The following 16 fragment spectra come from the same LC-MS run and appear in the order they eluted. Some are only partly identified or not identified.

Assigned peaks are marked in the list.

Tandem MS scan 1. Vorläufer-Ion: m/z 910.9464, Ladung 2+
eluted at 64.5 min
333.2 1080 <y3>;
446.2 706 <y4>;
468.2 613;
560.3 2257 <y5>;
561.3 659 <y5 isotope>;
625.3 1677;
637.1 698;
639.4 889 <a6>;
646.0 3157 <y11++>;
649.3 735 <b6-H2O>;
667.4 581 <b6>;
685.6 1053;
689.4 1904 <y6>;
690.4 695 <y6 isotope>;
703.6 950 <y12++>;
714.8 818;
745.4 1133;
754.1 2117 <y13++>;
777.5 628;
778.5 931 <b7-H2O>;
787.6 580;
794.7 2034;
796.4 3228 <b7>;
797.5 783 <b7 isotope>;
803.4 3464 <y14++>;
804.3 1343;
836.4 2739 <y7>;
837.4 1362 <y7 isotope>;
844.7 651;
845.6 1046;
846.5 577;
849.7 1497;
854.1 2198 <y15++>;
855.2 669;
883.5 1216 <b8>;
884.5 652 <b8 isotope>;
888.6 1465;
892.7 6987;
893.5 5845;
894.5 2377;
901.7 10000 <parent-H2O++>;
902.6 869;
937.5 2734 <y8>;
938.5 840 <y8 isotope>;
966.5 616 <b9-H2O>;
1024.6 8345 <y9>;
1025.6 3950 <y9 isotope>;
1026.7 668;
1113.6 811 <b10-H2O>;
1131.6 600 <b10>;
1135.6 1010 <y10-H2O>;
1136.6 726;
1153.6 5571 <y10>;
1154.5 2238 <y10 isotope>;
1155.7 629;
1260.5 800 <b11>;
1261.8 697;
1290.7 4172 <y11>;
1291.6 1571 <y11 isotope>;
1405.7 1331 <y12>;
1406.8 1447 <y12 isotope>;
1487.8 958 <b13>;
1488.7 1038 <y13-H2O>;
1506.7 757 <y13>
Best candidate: ITVTDHESTFENIGTR with an M+1 precursor
Match confidence: 0.99
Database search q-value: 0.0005
Source protein: 5-deoxy-glucuronate isomerase (iolB, P42413)
Order taken from the database: G14-R16

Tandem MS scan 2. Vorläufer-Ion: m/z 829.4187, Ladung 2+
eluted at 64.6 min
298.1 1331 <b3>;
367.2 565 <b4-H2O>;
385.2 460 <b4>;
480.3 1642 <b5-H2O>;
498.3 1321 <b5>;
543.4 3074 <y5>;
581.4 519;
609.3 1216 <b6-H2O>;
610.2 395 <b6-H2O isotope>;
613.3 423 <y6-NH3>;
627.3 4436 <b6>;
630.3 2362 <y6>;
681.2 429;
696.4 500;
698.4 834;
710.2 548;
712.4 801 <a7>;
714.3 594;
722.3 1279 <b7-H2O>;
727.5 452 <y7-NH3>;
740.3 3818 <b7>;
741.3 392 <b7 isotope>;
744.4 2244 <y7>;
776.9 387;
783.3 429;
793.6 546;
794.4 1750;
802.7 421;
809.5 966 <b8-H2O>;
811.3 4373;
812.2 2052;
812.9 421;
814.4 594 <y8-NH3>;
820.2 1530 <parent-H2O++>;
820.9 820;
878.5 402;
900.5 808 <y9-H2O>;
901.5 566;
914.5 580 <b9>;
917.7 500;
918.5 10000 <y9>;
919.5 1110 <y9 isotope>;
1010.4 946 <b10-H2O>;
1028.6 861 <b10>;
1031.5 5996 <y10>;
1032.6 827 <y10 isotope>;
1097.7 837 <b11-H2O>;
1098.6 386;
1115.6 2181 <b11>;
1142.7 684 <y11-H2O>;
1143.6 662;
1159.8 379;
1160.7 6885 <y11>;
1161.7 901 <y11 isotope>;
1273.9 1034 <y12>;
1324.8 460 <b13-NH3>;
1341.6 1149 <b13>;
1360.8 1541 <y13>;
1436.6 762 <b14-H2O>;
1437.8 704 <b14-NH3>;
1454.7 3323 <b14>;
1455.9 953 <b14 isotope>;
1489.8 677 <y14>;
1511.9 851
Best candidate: PAESIEISSNSPEIGK
Match confidence: 0.99
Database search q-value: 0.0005
Source protein: Beta sliding clamp (dnaN, P05649)
Order taken from the database: P1-A2, P12-E13, G15-K16

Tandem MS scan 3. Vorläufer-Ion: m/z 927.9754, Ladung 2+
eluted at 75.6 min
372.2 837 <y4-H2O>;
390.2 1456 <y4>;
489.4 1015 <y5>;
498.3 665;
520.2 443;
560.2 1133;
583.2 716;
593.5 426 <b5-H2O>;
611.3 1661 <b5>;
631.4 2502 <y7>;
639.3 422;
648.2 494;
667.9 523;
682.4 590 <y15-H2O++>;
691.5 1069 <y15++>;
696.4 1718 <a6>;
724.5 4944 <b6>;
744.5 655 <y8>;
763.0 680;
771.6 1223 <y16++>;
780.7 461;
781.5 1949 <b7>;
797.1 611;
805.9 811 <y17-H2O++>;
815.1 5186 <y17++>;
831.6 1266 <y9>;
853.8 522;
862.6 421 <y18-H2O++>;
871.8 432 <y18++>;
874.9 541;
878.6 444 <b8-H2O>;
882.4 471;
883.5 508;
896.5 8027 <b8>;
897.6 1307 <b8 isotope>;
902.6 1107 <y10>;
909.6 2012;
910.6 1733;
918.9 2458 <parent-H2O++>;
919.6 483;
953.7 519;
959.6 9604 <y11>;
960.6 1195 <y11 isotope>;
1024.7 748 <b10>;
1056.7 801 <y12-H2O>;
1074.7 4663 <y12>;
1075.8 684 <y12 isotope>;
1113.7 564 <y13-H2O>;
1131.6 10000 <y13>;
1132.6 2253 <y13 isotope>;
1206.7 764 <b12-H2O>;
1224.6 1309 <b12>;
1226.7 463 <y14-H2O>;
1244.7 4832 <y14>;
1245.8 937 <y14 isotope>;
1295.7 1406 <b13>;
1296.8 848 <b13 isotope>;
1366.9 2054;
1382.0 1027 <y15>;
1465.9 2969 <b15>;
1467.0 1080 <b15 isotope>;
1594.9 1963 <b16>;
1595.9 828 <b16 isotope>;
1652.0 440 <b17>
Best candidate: LISC[+57.0215]HLGN[+0.9840]GASIAAVEGGK
Match confidence: 0.99
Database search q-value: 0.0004
Source protein: Acetate kinase (ackA, P37877)
Order taken from the database: G18-K19

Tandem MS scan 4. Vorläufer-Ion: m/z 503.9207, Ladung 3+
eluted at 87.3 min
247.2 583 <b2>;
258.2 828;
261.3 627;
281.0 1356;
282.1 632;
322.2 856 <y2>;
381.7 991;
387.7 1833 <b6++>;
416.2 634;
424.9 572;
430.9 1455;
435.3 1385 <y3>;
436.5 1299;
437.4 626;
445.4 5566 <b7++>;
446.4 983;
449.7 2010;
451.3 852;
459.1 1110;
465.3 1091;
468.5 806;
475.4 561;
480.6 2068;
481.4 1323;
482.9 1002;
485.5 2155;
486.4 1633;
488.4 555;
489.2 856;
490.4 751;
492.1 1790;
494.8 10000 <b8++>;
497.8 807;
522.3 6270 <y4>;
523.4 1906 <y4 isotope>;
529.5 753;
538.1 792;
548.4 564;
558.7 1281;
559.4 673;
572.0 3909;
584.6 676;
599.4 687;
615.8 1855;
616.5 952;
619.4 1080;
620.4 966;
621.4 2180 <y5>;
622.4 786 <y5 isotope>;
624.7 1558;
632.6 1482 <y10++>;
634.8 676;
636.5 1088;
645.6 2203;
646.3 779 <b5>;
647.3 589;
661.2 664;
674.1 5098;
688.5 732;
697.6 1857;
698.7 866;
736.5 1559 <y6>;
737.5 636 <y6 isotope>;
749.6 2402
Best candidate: [+26.0157]-YGFHDKDVSIFR
Match confidence: 0.60

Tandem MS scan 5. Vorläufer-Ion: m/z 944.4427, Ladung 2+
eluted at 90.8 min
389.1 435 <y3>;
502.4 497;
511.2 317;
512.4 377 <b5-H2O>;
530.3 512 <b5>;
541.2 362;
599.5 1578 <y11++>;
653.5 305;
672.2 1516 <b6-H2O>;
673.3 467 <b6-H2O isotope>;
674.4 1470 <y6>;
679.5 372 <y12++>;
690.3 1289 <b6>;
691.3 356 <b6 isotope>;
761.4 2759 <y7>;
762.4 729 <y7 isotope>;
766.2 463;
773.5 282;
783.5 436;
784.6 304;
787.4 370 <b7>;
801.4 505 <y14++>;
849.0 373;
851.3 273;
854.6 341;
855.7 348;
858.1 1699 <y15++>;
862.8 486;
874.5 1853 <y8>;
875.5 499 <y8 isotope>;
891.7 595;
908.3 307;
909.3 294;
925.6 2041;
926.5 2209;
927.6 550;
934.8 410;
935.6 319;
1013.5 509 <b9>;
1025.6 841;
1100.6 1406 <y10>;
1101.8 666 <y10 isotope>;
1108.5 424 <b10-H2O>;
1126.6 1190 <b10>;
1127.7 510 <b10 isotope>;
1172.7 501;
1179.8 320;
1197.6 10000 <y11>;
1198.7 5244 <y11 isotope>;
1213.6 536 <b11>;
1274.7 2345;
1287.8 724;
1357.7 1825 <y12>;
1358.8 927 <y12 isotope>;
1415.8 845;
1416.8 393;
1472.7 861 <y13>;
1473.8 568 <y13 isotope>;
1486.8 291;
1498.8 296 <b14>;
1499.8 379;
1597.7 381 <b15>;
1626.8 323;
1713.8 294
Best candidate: ATLEDC[+57.0215]PPELSGDIVDR with an M+1 precursor
Match confidence: 0.99
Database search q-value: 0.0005
Source protein: Cell shape-determining protein MreBH (mreBH, P39763)
Order taken from the database: A1-T2, P8-E9, G12-I14, D16-R17

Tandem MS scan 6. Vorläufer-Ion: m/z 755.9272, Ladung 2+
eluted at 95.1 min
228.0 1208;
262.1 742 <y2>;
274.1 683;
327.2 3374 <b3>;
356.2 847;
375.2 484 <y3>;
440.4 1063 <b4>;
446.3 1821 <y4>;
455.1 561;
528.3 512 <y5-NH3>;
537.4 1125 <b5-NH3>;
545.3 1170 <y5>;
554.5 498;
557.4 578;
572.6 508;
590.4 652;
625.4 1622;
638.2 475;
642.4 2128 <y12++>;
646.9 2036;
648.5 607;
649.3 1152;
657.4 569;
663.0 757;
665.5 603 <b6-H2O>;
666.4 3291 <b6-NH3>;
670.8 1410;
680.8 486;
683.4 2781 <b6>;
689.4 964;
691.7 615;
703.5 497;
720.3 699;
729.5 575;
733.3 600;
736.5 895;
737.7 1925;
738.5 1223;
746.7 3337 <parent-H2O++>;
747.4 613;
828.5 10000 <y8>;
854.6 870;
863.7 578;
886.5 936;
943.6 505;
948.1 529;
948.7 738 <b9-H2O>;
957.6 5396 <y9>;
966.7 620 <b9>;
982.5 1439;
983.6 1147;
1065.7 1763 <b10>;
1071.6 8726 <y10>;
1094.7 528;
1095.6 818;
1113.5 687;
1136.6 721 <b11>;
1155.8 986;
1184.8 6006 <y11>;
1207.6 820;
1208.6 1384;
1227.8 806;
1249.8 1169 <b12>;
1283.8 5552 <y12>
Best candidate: [+57.0215]-GIVLNEPSVVALDK
Match confidence: 0.40

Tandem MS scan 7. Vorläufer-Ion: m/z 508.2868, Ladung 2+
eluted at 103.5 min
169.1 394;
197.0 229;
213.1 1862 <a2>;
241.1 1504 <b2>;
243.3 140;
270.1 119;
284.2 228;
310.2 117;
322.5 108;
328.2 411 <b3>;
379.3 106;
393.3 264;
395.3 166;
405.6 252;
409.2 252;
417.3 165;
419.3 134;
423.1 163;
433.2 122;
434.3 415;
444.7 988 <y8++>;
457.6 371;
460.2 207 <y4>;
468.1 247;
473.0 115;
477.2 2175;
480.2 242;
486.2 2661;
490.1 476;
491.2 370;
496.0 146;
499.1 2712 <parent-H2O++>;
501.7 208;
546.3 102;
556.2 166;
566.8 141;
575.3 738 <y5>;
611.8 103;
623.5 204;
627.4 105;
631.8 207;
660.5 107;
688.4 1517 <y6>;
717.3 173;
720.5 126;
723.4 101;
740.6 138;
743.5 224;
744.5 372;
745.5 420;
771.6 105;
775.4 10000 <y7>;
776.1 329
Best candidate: [+26.0157]-TLSIDAIEK
Match confidence: 0.65

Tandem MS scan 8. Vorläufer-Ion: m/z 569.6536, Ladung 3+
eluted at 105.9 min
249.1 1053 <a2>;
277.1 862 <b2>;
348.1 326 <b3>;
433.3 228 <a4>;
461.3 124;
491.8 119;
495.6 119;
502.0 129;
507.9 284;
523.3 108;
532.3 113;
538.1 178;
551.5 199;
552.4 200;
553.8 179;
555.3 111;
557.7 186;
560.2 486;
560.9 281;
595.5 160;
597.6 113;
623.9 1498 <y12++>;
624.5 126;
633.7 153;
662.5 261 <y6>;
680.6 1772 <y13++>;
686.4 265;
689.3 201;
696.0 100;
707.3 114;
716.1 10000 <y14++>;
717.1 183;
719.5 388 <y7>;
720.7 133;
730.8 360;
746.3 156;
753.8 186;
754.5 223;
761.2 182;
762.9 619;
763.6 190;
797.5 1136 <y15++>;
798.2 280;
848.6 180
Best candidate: IYAIGDIIEGPPLAHK
Match confidence: 0.99
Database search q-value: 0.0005
Source protein: Dihydrolipoyl dehydrogenase (pdhD, P21880)
Order taken from the database: G5-E9, P11-K16

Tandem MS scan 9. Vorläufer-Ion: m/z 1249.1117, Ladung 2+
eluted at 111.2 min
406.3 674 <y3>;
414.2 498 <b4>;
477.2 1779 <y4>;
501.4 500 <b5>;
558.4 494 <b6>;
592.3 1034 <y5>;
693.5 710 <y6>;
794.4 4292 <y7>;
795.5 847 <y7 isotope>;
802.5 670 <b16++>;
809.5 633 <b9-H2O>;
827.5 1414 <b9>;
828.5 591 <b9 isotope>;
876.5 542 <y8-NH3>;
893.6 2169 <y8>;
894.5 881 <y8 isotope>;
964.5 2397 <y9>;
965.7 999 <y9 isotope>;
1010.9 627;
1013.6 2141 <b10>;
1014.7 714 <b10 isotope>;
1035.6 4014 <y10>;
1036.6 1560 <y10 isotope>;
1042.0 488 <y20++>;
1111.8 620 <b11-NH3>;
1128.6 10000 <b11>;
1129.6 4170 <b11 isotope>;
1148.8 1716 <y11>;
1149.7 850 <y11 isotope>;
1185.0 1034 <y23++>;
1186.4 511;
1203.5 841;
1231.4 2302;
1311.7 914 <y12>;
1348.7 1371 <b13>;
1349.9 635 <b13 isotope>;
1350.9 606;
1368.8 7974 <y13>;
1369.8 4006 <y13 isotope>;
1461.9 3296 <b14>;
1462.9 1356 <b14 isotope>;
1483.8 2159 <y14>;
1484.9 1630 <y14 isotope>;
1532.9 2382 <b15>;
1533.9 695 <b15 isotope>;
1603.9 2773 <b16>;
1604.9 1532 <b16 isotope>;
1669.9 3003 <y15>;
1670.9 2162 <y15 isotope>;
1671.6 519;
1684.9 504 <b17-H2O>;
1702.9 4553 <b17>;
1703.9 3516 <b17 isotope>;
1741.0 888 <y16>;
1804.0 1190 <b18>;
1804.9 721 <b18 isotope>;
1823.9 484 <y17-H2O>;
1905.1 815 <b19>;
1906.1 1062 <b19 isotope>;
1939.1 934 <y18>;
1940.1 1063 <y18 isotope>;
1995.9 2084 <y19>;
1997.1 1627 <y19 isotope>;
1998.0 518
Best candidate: KGEVSGPTAWDGYIAAVTTDAC[+57.0215]VK with an M+1 precursor
Match confidence: 0.99
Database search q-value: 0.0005
Source protein: Inositol 2-dehydrogenase/D-chiro-inositol 3-dehydrogenase (iolG, P26935)
Order taken from the database: G2-V4, P7-T8, C22-K24

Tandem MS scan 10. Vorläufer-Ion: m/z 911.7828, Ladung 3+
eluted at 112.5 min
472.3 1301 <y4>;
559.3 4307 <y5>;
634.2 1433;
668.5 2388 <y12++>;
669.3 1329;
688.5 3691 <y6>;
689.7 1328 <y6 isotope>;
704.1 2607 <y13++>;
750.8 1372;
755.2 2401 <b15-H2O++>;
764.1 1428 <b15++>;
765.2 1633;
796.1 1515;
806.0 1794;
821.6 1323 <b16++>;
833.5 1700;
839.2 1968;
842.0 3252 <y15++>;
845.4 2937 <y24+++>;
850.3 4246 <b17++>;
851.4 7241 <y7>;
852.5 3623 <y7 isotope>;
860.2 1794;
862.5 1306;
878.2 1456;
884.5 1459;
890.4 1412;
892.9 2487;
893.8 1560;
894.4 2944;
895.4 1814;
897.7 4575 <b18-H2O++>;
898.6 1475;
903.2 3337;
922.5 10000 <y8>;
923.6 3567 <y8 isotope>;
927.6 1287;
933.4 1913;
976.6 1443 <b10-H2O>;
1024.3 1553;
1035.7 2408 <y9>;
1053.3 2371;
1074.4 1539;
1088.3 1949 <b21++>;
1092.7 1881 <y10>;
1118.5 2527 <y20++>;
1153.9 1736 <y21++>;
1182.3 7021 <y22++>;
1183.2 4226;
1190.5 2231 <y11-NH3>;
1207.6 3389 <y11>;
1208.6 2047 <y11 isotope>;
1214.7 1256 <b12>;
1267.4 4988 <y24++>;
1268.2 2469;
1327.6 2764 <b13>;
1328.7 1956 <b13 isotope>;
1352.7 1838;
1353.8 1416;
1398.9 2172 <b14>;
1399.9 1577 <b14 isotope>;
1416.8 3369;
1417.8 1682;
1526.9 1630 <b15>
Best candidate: SIGLGAMNLHGYLAQN[+0.9840]GIAYESPEAR
Match confidence: 0.98
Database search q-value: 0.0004
Source protein: Ribonucleoside-diphosphate reductase subunit alpha (nrdE, P50620)
Order taken from the database: S1-I2, G3-L4, M7-G11, P23-R26

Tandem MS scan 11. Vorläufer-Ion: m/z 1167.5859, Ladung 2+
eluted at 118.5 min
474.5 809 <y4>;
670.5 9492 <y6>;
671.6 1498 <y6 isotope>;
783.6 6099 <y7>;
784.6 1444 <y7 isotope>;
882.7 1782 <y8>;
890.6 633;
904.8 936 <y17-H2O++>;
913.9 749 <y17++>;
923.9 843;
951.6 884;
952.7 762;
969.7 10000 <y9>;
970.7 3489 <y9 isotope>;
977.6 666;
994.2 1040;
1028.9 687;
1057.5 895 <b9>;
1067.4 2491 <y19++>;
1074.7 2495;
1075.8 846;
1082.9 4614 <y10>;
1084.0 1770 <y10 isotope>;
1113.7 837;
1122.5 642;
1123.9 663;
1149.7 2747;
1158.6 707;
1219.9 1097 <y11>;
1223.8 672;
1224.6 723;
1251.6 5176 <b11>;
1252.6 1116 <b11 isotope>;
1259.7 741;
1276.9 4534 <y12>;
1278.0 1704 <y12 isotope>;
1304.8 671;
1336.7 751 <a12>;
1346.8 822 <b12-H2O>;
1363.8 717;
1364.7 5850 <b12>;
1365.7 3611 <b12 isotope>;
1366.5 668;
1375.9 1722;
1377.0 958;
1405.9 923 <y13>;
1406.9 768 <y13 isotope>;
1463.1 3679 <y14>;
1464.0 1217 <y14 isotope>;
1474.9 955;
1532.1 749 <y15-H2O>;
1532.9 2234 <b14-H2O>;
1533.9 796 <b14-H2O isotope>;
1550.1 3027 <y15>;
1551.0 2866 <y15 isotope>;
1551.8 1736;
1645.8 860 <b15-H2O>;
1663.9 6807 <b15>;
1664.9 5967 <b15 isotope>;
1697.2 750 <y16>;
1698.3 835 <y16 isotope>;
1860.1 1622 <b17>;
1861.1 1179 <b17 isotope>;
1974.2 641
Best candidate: AEFC[+57.0215]EFSGEGHISVLPVLVSR with an M+1 precursor
Match confidence: 0.99
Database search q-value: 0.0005
Source protein: Ferri-bacillibactin esterase BesA (besA, O32102)
Order taken from the database: A1-E2, F3-C4, P16-V17, L18-R21

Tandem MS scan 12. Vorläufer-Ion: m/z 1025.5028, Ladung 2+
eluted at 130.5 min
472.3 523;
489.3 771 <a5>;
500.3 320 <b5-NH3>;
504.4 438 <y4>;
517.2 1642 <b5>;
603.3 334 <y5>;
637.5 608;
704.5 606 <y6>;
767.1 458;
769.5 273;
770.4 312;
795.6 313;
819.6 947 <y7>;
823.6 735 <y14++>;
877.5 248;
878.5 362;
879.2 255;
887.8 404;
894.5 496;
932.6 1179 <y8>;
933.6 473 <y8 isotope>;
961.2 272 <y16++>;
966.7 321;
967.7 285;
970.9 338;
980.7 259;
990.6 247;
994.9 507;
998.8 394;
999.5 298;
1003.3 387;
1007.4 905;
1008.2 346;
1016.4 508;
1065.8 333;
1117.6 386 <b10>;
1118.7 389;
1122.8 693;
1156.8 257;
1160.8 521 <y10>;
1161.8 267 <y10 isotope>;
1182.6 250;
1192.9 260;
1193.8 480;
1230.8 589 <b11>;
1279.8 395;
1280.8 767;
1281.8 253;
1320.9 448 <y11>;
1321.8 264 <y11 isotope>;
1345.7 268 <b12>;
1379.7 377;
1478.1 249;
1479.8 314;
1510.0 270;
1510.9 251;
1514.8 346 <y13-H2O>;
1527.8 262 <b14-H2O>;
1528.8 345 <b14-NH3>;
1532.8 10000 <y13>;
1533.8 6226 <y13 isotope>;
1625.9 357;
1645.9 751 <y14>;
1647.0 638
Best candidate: AGFQLPDC[+57.0215]EVLDTVELSR with an M+1 precursor
Match confidence: 0.99
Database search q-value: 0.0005
Source protein: 3'-5' exonuclease DinG (dinG, P54394)
Order taken from the database: A1-G2, F3-Q4, P6-D7, E9-V10, E15-R18

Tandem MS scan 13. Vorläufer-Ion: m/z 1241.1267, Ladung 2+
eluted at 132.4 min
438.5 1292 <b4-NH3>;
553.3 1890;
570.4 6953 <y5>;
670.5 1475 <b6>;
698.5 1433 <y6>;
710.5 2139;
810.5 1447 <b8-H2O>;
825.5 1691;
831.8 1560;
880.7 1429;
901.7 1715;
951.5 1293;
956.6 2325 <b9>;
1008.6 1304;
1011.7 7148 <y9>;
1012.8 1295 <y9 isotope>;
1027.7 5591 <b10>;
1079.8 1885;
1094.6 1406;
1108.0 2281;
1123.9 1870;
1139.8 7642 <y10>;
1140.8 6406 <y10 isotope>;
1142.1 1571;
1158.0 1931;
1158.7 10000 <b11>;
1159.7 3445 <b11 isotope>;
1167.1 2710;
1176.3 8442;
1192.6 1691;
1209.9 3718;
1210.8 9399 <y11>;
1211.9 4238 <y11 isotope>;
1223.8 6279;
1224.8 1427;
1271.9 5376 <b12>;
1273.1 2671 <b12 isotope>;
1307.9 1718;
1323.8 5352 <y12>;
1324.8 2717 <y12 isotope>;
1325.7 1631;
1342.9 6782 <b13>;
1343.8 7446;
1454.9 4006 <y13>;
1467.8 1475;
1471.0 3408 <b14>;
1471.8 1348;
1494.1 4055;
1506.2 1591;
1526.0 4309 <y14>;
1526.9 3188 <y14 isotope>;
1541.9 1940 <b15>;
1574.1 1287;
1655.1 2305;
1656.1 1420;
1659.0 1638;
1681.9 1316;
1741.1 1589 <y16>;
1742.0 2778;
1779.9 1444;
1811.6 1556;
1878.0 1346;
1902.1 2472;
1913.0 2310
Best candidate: NNILSQASQAMLAQANQQPQNVL
Match confidence: 0.99
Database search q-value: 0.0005
Source protein: Flagellin (hag, P02968)
Order taken from the database: N1-Q6, S8-Q9, N16-Q17, P19-L23

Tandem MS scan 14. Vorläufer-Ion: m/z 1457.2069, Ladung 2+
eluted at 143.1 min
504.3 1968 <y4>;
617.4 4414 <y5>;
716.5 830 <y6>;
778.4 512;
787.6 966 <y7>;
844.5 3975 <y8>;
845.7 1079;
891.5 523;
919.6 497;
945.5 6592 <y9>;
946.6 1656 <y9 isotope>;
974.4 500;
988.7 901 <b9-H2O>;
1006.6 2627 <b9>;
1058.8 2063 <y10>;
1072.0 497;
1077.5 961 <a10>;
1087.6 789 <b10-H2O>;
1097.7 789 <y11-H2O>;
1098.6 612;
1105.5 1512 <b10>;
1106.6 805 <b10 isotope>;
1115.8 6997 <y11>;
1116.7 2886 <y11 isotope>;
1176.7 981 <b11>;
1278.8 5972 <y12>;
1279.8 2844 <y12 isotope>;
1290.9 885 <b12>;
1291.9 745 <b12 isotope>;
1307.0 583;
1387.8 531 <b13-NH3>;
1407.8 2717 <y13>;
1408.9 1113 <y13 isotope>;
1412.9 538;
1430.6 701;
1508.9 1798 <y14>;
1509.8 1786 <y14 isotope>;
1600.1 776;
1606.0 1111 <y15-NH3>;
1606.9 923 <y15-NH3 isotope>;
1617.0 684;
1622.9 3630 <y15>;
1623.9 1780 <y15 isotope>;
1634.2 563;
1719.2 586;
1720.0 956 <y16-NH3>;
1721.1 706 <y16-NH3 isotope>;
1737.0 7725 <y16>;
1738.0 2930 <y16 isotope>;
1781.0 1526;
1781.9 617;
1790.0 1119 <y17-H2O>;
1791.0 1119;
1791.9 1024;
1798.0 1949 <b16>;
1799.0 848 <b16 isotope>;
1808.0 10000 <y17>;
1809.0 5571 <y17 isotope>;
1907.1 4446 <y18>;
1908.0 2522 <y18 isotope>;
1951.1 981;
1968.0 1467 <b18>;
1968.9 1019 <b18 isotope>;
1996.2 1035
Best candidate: VSDFDEALEVANNTEYGLTGAVITNNR with an M+1 precursor
Match confidence: 0.95
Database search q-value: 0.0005
Source protein: 1-pyrroline-5-carboxylate dehydrogenase 2 (putC, P94391)
Order taken from the database: V1-E9, T24-R27

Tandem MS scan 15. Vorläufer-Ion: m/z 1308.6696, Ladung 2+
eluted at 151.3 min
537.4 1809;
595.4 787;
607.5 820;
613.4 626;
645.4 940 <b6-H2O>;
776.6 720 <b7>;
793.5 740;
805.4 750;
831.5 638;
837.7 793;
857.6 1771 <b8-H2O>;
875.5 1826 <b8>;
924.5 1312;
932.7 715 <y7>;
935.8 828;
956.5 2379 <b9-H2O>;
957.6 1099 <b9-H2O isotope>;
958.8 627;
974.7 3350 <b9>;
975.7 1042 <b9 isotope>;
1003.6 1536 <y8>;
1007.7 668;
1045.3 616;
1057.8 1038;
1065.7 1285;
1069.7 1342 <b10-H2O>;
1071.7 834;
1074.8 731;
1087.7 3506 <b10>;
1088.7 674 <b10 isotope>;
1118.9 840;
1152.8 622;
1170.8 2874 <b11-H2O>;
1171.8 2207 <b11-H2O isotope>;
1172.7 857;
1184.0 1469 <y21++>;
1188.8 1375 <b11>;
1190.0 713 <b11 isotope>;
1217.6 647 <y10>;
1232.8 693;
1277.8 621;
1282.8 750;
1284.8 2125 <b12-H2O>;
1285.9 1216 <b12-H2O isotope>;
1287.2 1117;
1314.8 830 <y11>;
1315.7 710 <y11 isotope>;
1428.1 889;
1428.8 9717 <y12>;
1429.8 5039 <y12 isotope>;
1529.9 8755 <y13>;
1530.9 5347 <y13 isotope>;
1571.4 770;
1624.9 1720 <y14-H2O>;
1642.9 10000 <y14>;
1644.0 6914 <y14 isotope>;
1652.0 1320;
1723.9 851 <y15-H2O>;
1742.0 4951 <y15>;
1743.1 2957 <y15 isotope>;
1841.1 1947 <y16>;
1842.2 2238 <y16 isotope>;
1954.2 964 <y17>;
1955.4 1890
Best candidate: YSPDSIIVVLTNPVDAM[+57.0215]TYAVYK
Match confidence: 0.65
Other possibilities: YSPDSIIVVLTNPVDAMTYAVYK[+57.0215] [0.05]
Too few site-determining ions to place the modification firmly.

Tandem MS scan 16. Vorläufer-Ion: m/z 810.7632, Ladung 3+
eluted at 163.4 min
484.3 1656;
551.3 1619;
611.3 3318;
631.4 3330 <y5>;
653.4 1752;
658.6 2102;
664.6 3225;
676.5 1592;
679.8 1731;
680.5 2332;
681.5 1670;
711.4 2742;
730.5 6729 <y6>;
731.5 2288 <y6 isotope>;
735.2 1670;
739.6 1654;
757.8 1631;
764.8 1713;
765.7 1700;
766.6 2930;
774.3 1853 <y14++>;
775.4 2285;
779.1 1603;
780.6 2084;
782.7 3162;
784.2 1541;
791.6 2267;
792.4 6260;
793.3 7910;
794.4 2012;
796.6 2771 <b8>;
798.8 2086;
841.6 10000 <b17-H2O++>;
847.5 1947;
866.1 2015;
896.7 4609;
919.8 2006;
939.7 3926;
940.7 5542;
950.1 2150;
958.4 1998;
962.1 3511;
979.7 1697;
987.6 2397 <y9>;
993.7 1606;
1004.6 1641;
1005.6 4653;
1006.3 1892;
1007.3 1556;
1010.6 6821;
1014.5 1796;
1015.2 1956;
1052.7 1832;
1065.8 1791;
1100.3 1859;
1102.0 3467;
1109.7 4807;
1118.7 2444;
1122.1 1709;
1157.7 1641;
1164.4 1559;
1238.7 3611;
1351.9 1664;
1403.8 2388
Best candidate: NVGLALIDSETSEIGTVVDVEIR with an M+1 precursor
Match confidence: 0.50

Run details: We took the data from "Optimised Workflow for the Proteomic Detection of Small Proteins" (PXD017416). The biological source of the sample is Bacillus subtilis subsp. subtilis str. 168. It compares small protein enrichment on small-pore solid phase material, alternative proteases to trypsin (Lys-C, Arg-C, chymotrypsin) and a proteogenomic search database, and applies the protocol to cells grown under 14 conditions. The sample was digested using trypsin. The fragmentation method was CID. Fragment tolerance: 0.5 m/z.